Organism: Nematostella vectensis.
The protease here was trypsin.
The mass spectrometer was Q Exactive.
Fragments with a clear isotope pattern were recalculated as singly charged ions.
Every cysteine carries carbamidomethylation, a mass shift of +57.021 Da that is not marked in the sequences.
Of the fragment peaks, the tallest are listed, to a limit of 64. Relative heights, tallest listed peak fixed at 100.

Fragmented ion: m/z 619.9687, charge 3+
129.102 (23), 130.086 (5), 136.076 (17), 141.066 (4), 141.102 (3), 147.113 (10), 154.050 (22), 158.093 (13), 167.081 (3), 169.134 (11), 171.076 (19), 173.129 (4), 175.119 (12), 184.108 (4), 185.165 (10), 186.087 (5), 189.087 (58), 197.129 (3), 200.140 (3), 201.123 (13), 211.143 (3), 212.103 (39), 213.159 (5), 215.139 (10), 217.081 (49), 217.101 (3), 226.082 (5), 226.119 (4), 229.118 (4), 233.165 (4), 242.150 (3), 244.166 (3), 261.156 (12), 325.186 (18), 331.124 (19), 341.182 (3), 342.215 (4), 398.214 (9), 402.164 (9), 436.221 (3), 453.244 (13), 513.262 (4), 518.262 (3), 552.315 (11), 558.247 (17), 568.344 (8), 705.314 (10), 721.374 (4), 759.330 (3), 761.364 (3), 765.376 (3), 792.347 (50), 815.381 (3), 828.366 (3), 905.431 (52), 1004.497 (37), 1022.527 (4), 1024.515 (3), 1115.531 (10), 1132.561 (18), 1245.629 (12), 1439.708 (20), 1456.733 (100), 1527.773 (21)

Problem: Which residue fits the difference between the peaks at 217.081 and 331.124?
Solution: The residue matching the gap of 114.043 is asparagine (N), residue mass 114.043.

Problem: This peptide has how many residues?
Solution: The peptide is 16 residues long.

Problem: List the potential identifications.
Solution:
1) SENAPNLQVLSFCHNK (firm, 99%)

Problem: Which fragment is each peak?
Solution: 129.10 y1-H2O | 130.09 y1-NH3 | 147.11 y1 | 158.09 int NA-CO | 173.13 int LS-CO | 184.11 int PN-CO | 185.17 int VL-CO | 186.09 int NA | 189.09 a2 | 201.12 int LS | 212.10 int PN | 213.16 int VL | 217.08 b2 | 242.15 int LQ | 261.16 y2 | 325.19 int PNL | 331.12 b3 | 398.21 y3 | 402.16 b4 | 453.24 int PNLQ | 552.32 int PNLQV | 558.25 y4 | 705.31 y5 | 792.35 y6 | 905.43 y7 | 1004.50 y8 | 1115.53 y9-NH3 | 1132.56 y9 | 1245.63 y10 | 1439.71 y12-NH3 | 1456.73 y12 | 1527.77 y13

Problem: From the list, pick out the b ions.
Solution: b2, b3 and b4.

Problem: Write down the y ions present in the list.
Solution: y1, y2, y3, y4, y5, y6, y7, y8, y9, y10, y12 and y13.

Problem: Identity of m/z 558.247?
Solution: m/z 558.247 = y4; the last 4 residues (CHNK), charge 1+.

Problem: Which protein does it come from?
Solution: Uncharacterized protein (NEMVEDRAFT_v1g222210, A7T4H0), residues 434 to 449.